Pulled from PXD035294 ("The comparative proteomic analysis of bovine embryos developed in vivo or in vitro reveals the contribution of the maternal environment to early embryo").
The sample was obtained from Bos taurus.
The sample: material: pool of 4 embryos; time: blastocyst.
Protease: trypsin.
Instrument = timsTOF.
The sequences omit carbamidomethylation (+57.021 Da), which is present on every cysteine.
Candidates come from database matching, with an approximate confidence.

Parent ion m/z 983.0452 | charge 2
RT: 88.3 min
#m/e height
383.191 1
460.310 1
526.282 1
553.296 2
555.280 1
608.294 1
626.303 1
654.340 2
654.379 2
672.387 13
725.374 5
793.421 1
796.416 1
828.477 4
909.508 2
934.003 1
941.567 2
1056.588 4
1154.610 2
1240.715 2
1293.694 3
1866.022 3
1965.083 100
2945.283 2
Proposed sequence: VPGIDATAALDIGVPDVTLK (99%)
Molecular formula: C88H149N21O29; Precursor mass error: -3.6 ppm; Bond coverage: 10 of 19
Explained peaks:
- int PGID, 383.191
- y4, 460.310
- int PDVTL, 526.282
- b6, 553.296
- b7, 654.340
- y6-H2O, 654.379
- y6, 672.387
- b8, 725.374
- b9, 796.416
- y8, 828.477
- b10, 909.508
- y9, 941.567
- y10, 1056.588
- y12, 1240.715
- b14, 1293.694
- y19, 1866.022
- precursor, 1965.083